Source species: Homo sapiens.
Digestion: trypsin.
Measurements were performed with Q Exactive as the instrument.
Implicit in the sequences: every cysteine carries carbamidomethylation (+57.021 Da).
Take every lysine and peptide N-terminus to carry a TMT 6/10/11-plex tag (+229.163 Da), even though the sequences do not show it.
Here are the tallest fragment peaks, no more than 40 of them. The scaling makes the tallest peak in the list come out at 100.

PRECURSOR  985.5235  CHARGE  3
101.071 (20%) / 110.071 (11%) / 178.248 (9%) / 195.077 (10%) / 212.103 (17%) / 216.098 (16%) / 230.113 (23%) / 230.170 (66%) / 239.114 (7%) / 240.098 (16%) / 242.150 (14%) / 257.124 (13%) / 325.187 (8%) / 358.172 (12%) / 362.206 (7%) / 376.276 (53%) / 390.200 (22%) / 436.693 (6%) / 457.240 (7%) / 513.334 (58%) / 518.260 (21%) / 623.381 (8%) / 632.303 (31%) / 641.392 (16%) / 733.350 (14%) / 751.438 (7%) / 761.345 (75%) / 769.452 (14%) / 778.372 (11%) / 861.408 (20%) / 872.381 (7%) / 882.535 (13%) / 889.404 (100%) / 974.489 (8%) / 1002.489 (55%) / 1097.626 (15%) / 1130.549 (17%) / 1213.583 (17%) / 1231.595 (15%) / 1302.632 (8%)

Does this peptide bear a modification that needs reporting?
No, there is none to report.

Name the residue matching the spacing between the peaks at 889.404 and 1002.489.
The difference is 113.085, which corresponds to leucine or isoleucine (L/I), residue mass 113.084.

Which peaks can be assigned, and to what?
| m/z | ion |
|---|---|
| 376.276 | y1 +K |
| 513.334 | y2 +H |
| 641.392 | y3 +Q |
| 769.452 | y4 +Q |
| 882.535 | y5 +I |
| 1097.626 | y7 +SQ |
| 390.200 | b1 +C |
| 518.260 | b2 +Q |
| 632.303 | b3 +N |
| 761.345 | b4 +E |
| 889.404 | b5 +Q |
| 1002.489 | b6 +L |
| 1130.549 | b7 +Q |
| 1231.595 | b8 +T |
| 1302.632 | b9 +A |
| 623.381 | y3-H2O |
| 751.438 | y4-H2O |
| 872.381 | b5-NH3 |
| 1213.583 | b8-H2O |
| 362.206 | a1 |
| 733.350 | a4 |
| 861.408 | a5 |
| 974.489 | a6 |
| 212.103 | internal-QT-H2O |
| 216.098 | internal-SQ |
| 230.113 | internal-QT |
| 242.150 | internal-QL |
| 257.124 | internal-QQ |
| 358.172 | internal-TQQ |
| 457.240 | internal-VTQQ |
| 101.071 | immonium Q |
| 110.071 | immonium H |
| 230.170 | tag ion |

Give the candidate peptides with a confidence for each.
CQNEQLQTAVTQQVSQIQQHK
Confidence: almost certain, 99%